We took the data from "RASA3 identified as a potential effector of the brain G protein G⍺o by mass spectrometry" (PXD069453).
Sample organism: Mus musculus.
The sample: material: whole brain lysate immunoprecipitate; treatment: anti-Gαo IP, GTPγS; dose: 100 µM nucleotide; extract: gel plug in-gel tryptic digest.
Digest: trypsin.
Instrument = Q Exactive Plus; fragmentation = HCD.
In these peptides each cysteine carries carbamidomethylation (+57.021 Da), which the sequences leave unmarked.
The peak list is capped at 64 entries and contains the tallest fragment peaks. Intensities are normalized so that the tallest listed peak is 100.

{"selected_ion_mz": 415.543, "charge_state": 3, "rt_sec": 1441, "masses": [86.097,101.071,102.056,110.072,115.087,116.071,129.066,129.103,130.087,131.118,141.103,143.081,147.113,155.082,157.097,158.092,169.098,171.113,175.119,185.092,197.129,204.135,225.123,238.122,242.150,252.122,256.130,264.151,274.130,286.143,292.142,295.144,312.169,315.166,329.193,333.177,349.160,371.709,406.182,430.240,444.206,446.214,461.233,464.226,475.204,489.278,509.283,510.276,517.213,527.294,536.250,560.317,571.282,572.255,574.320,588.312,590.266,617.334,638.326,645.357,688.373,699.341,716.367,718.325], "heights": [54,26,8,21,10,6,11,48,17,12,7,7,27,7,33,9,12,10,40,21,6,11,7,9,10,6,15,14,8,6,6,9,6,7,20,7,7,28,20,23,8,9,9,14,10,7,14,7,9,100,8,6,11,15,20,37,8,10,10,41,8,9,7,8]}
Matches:
#1 GPHGGPSQPTGPR [99%]
Chemical formula: C52H81N19O17; Backbone bonds with an ion: 10 of 12; Taxon: Mus musculus; Observed mass: 1243.607 Da; Residues the ladder does not order: G1-P2, G11-P12
Matched peaks:
y5: 527.29
y1: 175.12
Q immonium: 101.07
y4: 430.24
H immonium: 110.07
y3: 329.19
b5: 406.18
b7-H2O: 572.26
internal PTG: 256.13
y5-H2O: 509.28
y5^2+: 264.15
y6-NH3: 638.33
y1-NH3: 158.09
internal PHGGP: 446.21
b7: 590.27
b3-H2O: 274.13
b8: 718.33
b2: 155.08
b4: 349.16
b3: 292.14
b6^2+: 252.12
y3-NH3: 312.17